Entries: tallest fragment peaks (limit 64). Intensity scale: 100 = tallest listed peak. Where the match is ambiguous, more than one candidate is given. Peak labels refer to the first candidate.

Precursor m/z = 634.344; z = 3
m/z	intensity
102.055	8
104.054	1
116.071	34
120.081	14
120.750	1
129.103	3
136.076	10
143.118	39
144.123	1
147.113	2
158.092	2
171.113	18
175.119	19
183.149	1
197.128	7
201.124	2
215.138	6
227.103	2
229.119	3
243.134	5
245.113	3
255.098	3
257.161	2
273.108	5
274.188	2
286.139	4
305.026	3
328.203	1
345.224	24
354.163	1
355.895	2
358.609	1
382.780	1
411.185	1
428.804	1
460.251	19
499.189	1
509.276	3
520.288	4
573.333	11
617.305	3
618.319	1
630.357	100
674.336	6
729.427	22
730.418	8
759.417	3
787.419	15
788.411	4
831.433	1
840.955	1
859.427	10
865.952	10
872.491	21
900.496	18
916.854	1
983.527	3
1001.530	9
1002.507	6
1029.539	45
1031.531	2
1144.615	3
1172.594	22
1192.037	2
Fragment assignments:
y(1) +R	175.12
y(2) +V	274.19
y(3) +A	345.22
y(4) +D	460.25
y(5) +L	573.33
y(6) +G	630.36
y(7) +V	729.43
y(8) +E[Methyl]	872.49
y(9) +E	1001.53
y(15)(2+)	865.95
b(2) +AV	171.11
b(6)	674.34
b(7) +L	787.42
b(8) +I	900.50
b(9) +E	1029.54
b(10) +E[Methyl]	1172.59
y(1)-NH3	158.09
y(2)-NH3	257.16
y(3)-NH3	328.20
y(9)-H2O	983.53
a(2)	143.12
a(7)	759.42
internal-VT	201.12
internal-IE-CO	215.14
internal-DL	229.12
internal-IE	243.13
internal-EE[Methyl]-CO	245.11
internal-EE[Methyl]-H2O	255.10
internal-EE[Methyl]	273.11
internal-GLD	286.14
imm E	102.06
imm M	104.05
a(2) M+1	144.12
Leading candidate: AVTMRDLIEE[Methyl]VGLDAVR 90%
Mods: methylation on E10 | Intensity explained: 77% | Backbone bonds with an ion: 12 of 16 | Source protein: Arginine--tRNA ligase (argS, P46906) | Position in protein: 390-406

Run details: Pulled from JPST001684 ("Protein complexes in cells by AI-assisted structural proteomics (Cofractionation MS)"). The sample comes from Bacillus subtilis subsp. subtilis str. 168. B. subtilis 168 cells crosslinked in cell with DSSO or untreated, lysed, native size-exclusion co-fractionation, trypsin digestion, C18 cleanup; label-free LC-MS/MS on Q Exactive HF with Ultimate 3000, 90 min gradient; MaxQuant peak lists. Cleaved with trypsin.